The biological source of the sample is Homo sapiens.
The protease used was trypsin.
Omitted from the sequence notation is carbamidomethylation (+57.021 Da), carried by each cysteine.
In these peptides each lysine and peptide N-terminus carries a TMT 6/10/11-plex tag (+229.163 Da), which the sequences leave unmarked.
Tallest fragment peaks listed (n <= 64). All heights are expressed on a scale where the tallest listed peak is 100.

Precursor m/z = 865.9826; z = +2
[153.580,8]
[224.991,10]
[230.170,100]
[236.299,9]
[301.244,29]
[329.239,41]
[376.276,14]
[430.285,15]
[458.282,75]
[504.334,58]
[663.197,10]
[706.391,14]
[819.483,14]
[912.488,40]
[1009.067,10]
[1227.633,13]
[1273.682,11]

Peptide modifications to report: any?
None to report.

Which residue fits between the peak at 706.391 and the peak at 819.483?
gap=113.092; residue=leucine or isoleucine (L/I); residue mass=113.084

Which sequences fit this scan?
VEPELDISDQK
Certainty: 0.99

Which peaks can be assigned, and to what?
{"376.276": "y1", "504.334": "y2", "706.391": "y4", "819.483": "y5", "1273.682": "y9", "329.239": "b1", "458.282": "b2", "912.488": "b6", "1227.633": "b9", "301.244": "a1", "430.285": "a2", "230.170": "intact tag"}

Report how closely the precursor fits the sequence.
Theoretical m/z 865.9825; mass error +0.2 ppm.

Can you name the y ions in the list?
y1, y2, y4, y5 and y9.